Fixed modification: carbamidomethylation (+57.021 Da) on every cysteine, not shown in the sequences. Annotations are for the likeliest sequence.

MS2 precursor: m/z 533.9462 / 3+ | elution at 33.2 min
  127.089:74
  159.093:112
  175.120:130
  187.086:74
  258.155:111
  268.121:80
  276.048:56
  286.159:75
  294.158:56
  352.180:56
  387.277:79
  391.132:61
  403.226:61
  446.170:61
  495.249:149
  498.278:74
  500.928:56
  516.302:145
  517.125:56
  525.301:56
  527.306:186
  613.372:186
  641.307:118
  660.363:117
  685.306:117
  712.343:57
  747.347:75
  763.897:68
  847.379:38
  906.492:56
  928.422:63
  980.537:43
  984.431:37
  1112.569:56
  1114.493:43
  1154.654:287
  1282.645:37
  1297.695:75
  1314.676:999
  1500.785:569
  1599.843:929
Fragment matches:
ion	m/z
y1	175.120
y3	387.277
y5	613.372
y8²⁺	527.306
y9	1154.654
y10	1314.676
y11³⁺	500.928
b2	286.159
precursor	1599.843
W immonium	159.093
Peptide: VWCTFHRPELVR (99%)
Modified residues: only the fixed ones; Calculated mass: 1598.8140 Da; Error: +1.7 ppm; Intensity explained: 53%; Organism: Mus musculus; Order not fixed by the main ion series: F5-R7, P8-E9, L10-V11

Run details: The sample comes from Mus musculus. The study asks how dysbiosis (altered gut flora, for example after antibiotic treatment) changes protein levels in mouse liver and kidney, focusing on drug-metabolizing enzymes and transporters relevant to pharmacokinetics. The sample: material: liver. Peptides were generated by digestion with trypsin. Instrument: TripleTOF 5600.